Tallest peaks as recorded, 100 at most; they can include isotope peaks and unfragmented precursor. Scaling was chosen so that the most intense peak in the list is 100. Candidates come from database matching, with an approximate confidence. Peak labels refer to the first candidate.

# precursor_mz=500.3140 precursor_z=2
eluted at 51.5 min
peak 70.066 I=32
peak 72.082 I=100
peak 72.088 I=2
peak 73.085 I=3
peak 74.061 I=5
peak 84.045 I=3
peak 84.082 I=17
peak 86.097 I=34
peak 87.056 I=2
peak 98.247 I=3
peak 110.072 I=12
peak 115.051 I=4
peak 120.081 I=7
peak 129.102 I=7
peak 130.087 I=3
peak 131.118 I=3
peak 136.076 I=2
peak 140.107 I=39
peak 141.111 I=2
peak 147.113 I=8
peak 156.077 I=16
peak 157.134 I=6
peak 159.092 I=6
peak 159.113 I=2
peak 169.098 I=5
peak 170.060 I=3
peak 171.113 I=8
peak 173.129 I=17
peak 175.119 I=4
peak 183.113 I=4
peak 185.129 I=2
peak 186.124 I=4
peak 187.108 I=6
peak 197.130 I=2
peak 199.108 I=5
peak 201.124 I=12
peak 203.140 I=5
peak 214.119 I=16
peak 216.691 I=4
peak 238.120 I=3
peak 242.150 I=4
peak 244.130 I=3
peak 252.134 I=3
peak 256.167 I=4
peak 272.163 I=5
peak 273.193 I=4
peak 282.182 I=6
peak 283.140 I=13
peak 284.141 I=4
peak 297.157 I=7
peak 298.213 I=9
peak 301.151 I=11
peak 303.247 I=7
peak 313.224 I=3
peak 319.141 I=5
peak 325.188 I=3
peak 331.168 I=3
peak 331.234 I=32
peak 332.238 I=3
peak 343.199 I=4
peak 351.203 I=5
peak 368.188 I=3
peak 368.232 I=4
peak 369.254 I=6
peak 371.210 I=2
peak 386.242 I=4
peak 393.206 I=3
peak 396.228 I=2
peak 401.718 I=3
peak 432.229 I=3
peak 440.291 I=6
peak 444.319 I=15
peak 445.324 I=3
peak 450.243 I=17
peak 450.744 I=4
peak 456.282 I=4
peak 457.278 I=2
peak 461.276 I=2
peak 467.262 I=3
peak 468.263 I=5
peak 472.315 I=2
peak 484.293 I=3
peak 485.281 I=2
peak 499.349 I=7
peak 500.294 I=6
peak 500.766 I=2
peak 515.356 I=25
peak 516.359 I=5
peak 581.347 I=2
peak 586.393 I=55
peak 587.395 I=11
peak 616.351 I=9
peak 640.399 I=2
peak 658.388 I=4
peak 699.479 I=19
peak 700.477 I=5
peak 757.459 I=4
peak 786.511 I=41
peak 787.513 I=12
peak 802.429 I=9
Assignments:
147.113 → y1
331.234 → y2
444.319 → y3
515.356 → y4
586.393 → y5
699.479 → y6
786.511 → y7
115.051 → b2
214.119 → b3
301.151 → b4
129.102 → y1-18
130.087 → y1-17
313.224 → y2-18
283.140 → b4-18
396.228 → b5-18
467.262 → b6-18
87.056 → a2
186.124 → a3
157.134 → internal LA-28
159.113 → internal VS-28
169.098 → internal VS-18
173.129 → internal SL-28
183.113 → internal SL-18
185.129 → internal LA
187.108 → internal VS
201.124 → internal SL
244.130 → internal GVS
256.167 → internal LAA
272.163 → internal SLA
298.213 → internal LK[Propionyl]
343.199 → internal SLAA
369.254 → internal ALK[Propionyl]
440.291 → internal AALK[Propionyl]
72.082 → imm(V)
84.082 → imm(K-17)
86.097 → imm(L/I)
73.085 → imm(V) isotope
284.141 → b4-18 isotope
332.238 → y2 isotope
445.324 → y3 isotope
516.359 → y4 isotope
587.395 → y5 isotope
700.477 → y6 isotope
787.513 → y7 isotope
Possible sequences:
* GGVSLAALK[Propionyl]K 90%
Modifications: propionylation on K9
Elemental formula: C45H82N12O13
Backbone bonds with an ion: 8 of 9
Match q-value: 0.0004
Source protein: Histone H1.1 (H1-1, Q02539)
Taxon: Homo sapiens
Precursor neutral mass: 998.613 Da

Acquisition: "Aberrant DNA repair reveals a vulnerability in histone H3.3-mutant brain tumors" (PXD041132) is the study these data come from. This sample is of Homo sapiens origin. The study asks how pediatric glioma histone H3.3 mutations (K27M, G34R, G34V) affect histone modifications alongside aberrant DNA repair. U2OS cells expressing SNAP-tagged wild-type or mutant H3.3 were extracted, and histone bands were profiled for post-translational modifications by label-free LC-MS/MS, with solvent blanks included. Experimental condition: strain: U2OS; material: cells (histone gel bands from total extract). The peptides come from proteins digested with trypsin. Which instrument and fragmentation? Q Exactive HF and HCD.